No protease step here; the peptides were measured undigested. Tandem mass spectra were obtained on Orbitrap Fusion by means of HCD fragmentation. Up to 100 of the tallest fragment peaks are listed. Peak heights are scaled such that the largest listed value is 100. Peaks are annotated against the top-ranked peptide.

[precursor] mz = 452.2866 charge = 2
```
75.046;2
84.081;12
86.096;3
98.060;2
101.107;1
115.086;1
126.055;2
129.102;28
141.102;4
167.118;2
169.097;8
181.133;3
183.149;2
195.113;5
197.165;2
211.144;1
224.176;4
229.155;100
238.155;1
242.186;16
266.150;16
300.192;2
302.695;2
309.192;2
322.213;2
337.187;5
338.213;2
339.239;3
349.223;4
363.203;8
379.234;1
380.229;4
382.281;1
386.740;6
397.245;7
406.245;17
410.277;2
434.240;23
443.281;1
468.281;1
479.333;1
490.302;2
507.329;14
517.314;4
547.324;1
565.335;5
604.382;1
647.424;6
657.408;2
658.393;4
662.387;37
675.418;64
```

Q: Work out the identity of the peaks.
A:
229.16	y2
300.19	y3
397.25	y4
468.28	y5
565.34	y6
662.39	y7
242.19	b2
339.24	b3
507.33	b5
604.38	b6
302.70	b6^2
675.42	b7
338.21	b7^2
386.74	b8^2
211.14	y2-H2O
379.23	y4-H2O
224.18	b2-H2O
322.21	b3-NH3
490.30	b5-NH3
657.41	b7-H2O
658.39	b7-NH3
101.11	a1
479.33	a5
647.42	a7
443.28	precursor-H2O^2
141.10	internal PA-CO
167.12	internal PP-CO
169.10	internal PA
195.11	internal PP
266.15	internal PPA
337.19	internal PAPA
363.20	internal PPAP
434.24	internal PPAPA
84.08	imm K-NH3
86.10	imm L/I

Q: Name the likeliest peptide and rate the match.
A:
- KLPPAPAPL, firm